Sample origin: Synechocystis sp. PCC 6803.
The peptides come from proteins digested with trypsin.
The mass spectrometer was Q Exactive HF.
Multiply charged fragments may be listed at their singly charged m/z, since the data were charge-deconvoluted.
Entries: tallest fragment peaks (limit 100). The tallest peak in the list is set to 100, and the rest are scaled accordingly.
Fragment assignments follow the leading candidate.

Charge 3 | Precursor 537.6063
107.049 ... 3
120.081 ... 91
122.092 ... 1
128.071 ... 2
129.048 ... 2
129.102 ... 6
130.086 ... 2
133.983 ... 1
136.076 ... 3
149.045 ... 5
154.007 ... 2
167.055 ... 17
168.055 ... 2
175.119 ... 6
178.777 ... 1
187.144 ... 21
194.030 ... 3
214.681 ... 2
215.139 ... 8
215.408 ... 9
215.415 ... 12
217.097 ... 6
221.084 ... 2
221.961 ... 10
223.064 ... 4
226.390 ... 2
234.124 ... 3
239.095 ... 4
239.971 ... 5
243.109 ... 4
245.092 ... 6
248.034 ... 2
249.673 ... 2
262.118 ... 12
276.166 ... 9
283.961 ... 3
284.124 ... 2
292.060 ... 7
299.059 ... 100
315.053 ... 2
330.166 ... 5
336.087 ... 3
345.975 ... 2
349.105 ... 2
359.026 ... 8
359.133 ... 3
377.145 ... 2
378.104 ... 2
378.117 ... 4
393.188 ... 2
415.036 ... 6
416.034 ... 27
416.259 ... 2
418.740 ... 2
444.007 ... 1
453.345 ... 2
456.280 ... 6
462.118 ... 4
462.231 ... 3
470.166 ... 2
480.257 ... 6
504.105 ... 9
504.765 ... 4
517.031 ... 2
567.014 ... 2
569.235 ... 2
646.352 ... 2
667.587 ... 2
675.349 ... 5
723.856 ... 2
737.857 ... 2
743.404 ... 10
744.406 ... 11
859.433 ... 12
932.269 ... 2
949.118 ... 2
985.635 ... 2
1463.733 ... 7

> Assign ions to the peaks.
175.119  y(1)
276.166  y(2)
480.257  y(4)
418.740  y(7)^2+
504.765  y(9)^2+
675.349  y(12)^2+
1463.733  y(13)
262.118  b(2)
723.856  y(13)-NH3^2+
245.092  b(2)-NH3
359.133  b(3)-NH3
234.124  a(2)
120.081  imm F

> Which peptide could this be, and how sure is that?
FNNQVGDRTVGFTR, 0.99

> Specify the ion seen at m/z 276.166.
m/z 276.166 corresponds to y(2), i.e. the last 2 residues (TR), charge 1+.

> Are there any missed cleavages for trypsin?
Yes, 1; the enzyme did not cut after R8.